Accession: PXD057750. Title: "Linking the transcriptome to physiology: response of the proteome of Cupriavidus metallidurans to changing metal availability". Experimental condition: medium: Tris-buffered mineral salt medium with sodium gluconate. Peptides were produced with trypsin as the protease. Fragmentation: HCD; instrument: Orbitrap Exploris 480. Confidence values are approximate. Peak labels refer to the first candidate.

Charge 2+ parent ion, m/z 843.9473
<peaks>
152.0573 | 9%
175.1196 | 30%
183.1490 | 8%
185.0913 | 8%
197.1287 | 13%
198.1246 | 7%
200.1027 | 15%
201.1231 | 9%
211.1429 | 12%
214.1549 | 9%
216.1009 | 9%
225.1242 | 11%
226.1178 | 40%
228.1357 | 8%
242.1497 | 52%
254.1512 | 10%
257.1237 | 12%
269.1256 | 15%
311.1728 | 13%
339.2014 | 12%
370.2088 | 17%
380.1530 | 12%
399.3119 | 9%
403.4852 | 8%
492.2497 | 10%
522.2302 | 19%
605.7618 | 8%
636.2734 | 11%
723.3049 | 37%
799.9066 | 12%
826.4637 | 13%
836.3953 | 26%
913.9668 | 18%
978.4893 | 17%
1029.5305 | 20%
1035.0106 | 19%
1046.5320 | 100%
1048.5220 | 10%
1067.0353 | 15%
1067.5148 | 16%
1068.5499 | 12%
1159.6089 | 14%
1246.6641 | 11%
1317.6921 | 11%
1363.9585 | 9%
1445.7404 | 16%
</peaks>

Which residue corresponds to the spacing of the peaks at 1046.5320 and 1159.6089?
Subtraction gives 113.0769, which matches the residue mass of leucine or isoleucine (L/I) (113.0841).

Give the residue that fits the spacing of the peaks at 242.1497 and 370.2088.
The gap comes to 128.0591. The residue that fits is glutamine (Q), residue mass 128.0586.

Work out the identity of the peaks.
1046.5320 → y9
242.1497 → b2
723.3049 → y6
836.3953 → y7
522.2302 → y4
370.2088 → b3
1445.7404 → y13
200.1027 → int QA
1159.6089 → y10
257.1237 → int QQ
211.1429 → int LP
636.2734 → y5
1246.6641 → y11
225.1242 → b2-NH3
1317.6921 → y12
214.1549 → a2
201.1231 → int SL
183.1490 → int LP-CO

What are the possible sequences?
LQQASLPLLSNTNC(cam)K
Match confidence: 0.99

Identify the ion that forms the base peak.
Assignment for m/z 1046.5320: y9, i.e. the last 9 residues (PLLSNTNCK), charge 1+.